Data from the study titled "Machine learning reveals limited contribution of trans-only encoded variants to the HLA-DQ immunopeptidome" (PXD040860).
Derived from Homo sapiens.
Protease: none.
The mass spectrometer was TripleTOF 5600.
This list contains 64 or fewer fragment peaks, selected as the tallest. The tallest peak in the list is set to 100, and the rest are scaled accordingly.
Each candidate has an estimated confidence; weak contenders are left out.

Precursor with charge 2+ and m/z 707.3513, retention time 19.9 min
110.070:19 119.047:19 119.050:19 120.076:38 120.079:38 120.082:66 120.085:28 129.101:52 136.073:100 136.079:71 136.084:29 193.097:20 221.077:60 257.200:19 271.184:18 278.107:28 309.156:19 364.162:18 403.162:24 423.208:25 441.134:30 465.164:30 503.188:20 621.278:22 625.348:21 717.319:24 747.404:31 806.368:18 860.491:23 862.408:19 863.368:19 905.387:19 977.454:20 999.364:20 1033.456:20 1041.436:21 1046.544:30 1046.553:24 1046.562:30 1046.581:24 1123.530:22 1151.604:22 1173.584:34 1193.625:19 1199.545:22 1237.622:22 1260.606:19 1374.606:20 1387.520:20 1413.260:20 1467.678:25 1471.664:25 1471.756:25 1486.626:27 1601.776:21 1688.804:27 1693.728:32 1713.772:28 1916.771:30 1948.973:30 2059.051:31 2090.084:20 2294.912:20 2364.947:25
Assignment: KVVQEYIDAFSD
P(correct): 0.90
Monoisotopic mass: 1412.6824 Da; Mass error: +4.0 ppm; Protein match: Receptor-type tyrosine-protein phosphatase alpha (PTPRA, P18433); Residues: 786-797; Protein's organism: Homo sapiens; Measured neutral mass: 1412.688 Da; Order taken from the database: K1-Y6, D8-A9, S11-D12
Peaks accounted for: immonium F 120.082; y2+ 221.077; b6+ 747.404; b7+ 860.491; b9+ 1046.553; b10+ 1193.625